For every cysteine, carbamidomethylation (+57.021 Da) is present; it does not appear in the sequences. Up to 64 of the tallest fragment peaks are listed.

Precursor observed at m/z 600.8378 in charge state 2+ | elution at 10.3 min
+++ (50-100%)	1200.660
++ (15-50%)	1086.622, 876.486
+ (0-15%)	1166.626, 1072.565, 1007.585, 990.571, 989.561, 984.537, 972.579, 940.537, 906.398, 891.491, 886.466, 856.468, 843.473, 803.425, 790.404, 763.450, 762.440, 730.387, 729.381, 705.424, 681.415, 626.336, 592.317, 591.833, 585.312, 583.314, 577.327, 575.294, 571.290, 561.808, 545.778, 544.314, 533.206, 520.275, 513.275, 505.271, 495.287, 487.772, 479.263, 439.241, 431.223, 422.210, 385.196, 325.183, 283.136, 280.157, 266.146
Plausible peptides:
  NPINGKPVAYK - 0.99
Mods: none
Calculated monoisotopic mass: 1199.6663 Da
Error: -4.3 ppm
Share of listed intensity explained: 77%
Bond coverage: 7 of 10
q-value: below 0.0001
Protein: Amine oxidase (PDIGIT_LOCUS8164, A0A9W4UI21)
Measured neutral mass: 1199.661 Da
Assignments: b3 (325.183); int PVAY (431.223); y9++ (495.287); y5 (577.327); precursor-H2O++ (591.833); precursor-NH3++ (592.317); y6 (705.424); y7 (762.440); b8-NH3 (803.425); y8 (876.486); b9 (891.491); y9 (989.561); y10 (1086.622); precursor (1200.660)

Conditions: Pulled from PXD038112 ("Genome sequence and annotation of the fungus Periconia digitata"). The sample is from Periconia digitata. Sample details: strain: Y3 (CNCM I-4278); material: mycelium. Protease: trypsin. Data acquired on timsTOF Pro.